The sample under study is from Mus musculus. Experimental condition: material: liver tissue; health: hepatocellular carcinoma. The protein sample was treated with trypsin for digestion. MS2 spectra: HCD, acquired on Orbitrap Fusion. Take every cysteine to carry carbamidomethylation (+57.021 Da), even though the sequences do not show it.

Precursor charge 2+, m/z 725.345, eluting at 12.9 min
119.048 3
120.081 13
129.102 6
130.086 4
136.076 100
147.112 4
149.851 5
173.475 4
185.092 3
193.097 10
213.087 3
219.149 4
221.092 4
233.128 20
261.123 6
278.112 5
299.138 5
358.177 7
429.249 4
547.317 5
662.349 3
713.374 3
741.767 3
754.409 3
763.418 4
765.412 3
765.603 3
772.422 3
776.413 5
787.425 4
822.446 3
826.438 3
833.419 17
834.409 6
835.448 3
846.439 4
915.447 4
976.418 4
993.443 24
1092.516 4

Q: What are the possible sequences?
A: [Gln->pyro-Glu]-QVFVCGNDSK[GG]AK
Match probability: 99%

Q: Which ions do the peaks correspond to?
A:
120.081 immonium F
129.102 y1-H2O+
130.086 y1-NH3+
147.112 y1+
193.097 b2-H2O+
358.177 b3+
547.317 y4+
662.349 y5+
833.419 y7+
976.418 y8-NH3+
993.443 y8+
1092.516 y9+

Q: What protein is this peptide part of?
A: Metalloreductase STEAP4 (Steap4, Q923B6), residues 152 to 163.

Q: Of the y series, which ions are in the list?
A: y1, y4, y5, y7, y8 and y9.